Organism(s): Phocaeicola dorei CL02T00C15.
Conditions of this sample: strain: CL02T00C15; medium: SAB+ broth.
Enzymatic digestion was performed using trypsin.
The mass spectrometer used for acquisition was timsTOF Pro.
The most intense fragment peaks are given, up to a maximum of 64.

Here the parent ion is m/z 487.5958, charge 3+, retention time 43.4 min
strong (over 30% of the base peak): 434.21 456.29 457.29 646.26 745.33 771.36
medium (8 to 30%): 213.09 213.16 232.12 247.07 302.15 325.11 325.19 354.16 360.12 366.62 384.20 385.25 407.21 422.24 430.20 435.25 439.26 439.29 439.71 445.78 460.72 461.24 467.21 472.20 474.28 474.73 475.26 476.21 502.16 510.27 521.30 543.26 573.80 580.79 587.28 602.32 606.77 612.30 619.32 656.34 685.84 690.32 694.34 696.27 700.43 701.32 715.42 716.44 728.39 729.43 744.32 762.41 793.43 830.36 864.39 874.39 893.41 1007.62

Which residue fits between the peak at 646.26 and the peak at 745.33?
Taking the difference yields 99.07, in agreement with valine (V), residue mass 99.07.

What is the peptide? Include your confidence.
KEGDDTVFIPALR [0.99]

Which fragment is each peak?
y4 at 456.29, y6 at 716.44, y10^2 at 573.80, y11^2 at 602.32, b4 at 430.20, b6 at 646.26, b7 at 745.33, b11^2 at 587.28, y4-NH3 at 439.26, b8-H2O at 874.39, b10-NH3^2 at 543.26

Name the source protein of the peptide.
ATP-binding protein (F2Z07_23755, A0A6L3IKD4), residues 141 to 153 (shared; other genes: 3).

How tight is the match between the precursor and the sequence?
Taking 487.5963 as the calculated m/z, the error equals -1.0 ppm.

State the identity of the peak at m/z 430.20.
The ion at m/z 430.20 is b4, corresponding to the first 4 residues (KEGD), charge 1+.